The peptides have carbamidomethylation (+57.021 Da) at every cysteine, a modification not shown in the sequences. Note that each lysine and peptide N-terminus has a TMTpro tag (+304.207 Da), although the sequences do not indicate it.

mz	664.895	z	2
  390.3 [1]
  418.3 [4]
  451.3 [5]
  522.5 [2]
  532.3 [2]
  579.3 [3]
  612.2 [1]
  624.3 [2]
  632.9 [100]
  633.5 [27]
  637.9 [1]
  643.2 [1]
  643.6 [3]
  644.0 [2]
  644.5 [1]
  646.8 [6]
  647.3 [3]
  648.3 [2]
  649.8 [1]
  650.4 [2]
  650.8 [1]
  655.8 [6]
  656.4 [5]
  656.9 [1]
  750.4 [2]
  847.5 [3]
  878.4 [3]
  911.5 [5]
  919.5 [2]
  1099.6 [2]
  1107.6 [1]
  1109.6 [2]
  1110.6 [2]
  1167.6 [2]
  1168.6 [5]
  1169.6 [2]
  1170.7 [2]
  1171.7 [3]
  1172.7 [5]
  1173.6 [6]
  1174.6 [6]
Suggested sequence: INM[Oxidation]AGAK
Confidence: confident, 98%
Lower-ranked matches: nothing close
PTMs: oxidation on M3
Monoisotopic mass: 1327.7779 Da
Cleavages seen: 4 of 6
Order not shown by the fragments: N2-M3, G5-A6
Fragment assignments:
mz,ion
418.3,b_1
451.3,y_1
579.3,y_3
633.5,y_4-NH3
650.4,y_4
655.8,precursor-H2O^2
750.4,b_4
878.4,b_6
911.5,y_6

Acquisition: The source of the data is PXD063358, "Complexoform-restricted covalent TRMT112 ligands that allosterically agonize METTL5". The sample was sourced from Homo sapiens. Recorded for this sample: strain: Ramos; material: cells; extract: streptavidin enrichment of probe-labelled proteins (protein-directed ABPP); method: TMT multiplex, MS3, Orbitrap; multiplexed conditions: DMSO or competitors FWG-1A, FWG-1B, FWG-2A, FWG-2B (50 µM, 3 h) followed by alkyne probes FWG-3A, FWG-3B, FWG-4A, FWG-4B (10 µM, 1 h); fraction: 08. The proteins were cleaved with trypsin. Peptides were fragmented with CID. Low-resolution MS/MS; allow 0.5 m/z on fragment masses.